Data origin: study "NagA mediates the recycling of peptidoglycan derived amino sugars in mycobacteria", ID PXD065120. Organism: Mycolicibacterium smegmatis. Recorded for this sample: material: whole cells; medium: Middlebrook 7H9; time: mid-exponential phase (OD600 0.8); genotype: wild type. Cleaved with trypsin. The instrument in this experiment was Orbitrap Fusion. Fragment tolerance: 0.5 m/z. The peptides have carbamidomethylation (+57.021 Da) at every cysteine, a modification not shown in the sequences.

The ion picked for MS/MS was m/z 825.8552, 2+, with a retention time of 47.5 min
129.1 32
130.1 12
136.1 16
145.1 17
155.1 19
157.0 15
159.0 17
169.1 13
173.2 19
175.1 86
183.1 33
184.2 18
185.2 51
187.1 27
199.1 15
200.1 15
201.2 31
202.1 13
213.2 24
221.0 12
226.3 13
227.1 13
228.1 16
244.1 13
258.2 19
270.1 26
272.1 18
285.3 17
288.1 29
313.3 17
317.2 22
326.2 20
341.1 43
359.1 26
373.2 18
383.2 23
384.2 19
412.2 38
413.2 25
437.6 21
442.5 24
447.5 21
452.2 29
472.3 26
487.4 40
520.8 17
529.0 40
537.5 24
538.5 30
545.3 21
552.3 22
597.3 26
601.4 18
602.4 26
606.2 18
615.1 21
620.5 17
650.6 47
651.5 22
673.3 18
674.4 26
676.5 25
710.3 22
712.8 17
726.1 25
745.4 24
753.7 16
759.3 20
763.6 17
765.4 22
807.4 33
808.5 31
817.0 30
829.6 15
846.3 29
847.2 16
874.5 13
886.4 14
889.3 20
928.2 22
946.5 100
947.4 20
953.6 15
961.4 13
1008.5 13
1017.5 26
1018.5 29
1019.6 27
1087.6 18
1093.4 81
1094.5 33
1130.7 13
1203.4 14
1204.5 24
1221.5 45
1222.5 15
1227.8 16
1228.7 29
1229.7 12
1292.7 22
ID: ADATAQFGYESGYDR (prob. 0.99)
Modified residues: none
Molecular formula: C71H99N19O27
Precursor error: +0.0 ppm
Explained intensity: 31%
Cleavages seen: 9 of 14
From protein: L-cysteine:1D-myo-inositol 2-amino-2-deoxy-alpha-D-glucopyranoside ligase (mshC, A0QZY0)
Organism: Mycolicibacterium smegmatis
Ions assigned:
mz,ion
136.1,imm Y
159.0,a2+
169.1,b2-H2O+
175.1,y1+
187.1,b2+
258.2,b3+
272.1,y2-H2O+
341.1,b4-H2O+
359.1,b4+
412.2,b5-H2O+
597.3,y5+
745.4,b8-NH3+
817.0,prec-H2O++
889.3,y7+
946.5,y8+
947.4,y8+ isotope
1093.4,y9+
1094.5,y9+ isotope
1204.5,y10-NH3+
1221.5,y10+
1222.5,y10+ isotope
1292.7,y11+